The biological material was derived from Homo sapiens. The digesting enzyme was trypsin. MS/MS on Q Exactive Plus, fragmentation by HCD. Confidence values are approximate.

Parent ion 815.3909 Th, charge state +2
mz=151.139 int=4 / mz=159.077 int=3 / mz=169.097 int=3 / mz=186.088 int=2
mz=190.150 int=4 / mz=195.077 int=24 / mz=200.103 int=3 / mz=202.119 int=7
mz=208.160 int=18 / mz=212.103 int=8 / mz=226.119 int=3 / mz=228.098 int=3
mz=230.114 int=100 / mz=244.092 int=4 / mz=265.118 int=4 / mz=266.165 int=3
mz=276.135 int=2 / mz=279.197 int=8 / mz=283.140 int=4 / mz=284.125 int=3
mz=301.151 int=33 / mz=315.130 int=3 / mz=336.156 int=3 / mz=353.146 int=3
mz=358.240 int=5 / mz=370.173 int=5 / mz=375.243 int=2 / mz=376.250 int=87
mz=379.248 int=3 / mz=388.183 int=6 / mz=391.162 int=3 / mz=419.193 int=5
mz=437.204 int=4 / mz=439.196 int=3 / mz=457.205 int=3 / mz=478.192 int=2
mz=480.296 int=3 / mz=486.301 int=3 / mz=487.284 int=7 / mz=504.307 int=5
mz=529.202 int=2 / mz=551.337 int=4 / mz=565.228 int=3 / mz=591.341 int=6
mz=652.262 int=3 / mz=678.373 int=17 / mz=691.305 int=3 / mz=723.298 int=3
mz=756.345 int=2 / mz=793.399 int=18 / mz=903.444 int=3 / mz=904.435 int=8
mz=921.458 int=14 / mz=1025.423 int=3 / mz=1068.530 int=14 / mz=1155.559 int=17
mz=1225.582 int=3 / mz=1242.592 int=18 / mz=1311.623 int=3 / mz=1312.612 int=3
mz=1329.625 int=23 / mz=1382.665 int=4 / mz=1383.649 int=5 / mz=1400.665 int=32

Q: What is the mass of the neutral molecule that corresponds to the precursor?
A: Taking the proton mass 1.00728 off the m/z and then multiplying by 2 gives 1628.767 Da.

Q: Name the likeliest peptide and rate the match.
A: TQASSSFQDSSQPAGK(+4.03)
Certainty: confident, 99%
Not ruled out: n/a

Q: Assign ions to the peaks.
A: {"151.14": "y1", "208.16": "y2", "279.20": "y3", "376.25": "y4", "504.31": "y5", "591.34": "y6", "678.37": "y7", "793.40": "y8", "921.46": "y9", "1068.53": "y10", "1155.56": "y11", "1242.59": "y12", "1329.63": "y13", "1400.67": "y14", "230.11": "b2", "301.15": "b3", "388.18": "b4", "190.15": "y2-H2O", "358.24": "y4-H2O", "487.28": "y5-NH3", "903.44": "y9-H2O", "904.44": "y9-NH3", "1311.62": "y13-H2O", "756.35": "y15-NH3^2", "212.10": "b2-H2O", "283.14": "b3-H2O", "284.13": "b3-NH3", "370.17": "b4-H2O", "457.21": "b5-H2O", "691.31": "b7-H2O", "202.12": "a2", "159.08": "int AS", "169.10": "int PA", "200.10": "int QA", "226.12": "int QP", "244.09": "int QD", "276.14": "int FQ", "391.16": "int FQD", "478.19": "int SFQD"}